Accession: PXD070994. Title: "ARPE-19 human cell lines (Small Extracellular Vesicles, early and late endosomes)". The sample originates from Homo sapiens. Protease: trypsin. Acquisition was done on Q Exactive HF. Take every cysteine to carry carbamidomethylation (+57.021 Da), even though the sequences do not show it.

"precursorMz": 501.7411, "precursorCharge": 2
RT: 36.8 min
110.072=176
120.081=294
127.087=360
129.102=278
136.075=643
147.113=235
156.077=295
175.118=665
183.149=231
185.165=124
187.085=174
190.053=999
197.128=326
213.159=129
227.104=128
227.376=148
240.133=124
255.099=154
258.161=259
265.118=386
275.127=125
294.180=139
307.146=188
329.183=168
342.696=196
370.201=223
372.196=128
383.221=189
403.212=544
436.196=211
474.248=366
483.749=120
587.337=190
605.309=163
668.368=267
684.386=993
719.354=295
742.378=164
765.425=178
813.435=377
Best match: [Acetyl]-M[Oxidation]EPLAPMR (secure)
Theoretical neutral mass: 1001.4674 Da | Share of listed intensity explained: 39% | Backbone bonds with an ion: 6 of 7 | Source protein: Transmembrane protein 181 (TMEM181, Q9P2C4) | Measured neutral mass: 1001.468 Da
Peak identities:
110.072=176 ?
120.081=294 ?
127.087=360 ?
129.102=278 ?
136.075=643 ?
147.113=235 ?
156.077=295 ?
175.118=665 y(1)
183.149=231 ?
185.165=124 ?
187.085=174 ?
190.053=999 b(1)
197.128=326 ?
213.159=129 ?
227.104=128 ?
227.376=148 ?
240.133=124 ?
255.099=154 b(2)-CH4SO
258.161=259 ?
265.118=386 ?
275.127=125 ?
294.180=139 ?
307.146=188 ?
329.183=168 ?
342.696=196 y(6)(2+)
370.201=223 ?
372.196=128 ?
383.221=189 ?
403.212=544 y(3)
436.196=211 ?
474.248=366 y(4)
483.749=120 ?
587.337=190 y(5)
605.309=163 ?
668.368=267 ?
684.386=993 y(6)
719.354=295 ?
742.378=164 ?
765.425=178 ?
813.435=377 y(7)